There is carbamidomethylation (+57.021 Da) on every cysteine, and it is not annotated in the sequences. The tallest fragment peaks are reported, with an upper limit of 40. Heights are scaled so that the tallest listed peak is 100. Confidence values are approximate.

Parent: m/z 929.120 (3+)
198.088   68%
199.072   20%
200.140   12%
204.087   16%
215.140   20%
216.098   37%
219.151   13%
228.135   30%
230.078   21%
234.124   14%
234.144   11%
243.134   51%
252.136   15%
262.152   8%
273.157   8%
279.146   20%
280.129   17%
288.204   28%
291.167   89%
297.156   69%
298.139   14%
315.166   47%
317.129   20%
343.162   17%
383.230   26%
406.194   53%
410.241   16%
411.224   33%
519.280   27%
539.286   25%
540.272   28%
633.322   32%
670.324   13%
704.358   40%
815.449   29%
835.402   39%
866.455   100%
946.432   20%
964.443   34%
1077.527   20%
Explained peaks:
234.144: y2+ +SK
291.167: y3+ +G
406.194: y4+ +D
519.280: y5+ +L
633.322: y6+ +N
704.358: y7+ +A
835.402: y8+ +M
964.443: y9+ +E
1077.527: y10+ +I
215.140: b2+ +LT
273.157: y3-H2O+
946.432: y9-H2O+
315.166: int(DAK)
317.129: int(MAN)
343.162: int(NLD)
Likeliest peptide: LTDKLYWCDAKQSVIEMANLDGSK
Confidence: fairly confident
Formula: C121H193N31O40S2 | Bonds covered: 10 of 23 | Protein match: Pro-epidermal growth factor (EGF, P01133) | Position in protein: 652-675 | Organism: Homo sapiens

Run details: Origin (species): Homo sapiens. Conditions of this sample: material: urinary exosomes. The peptide ions were fragmented by HCD.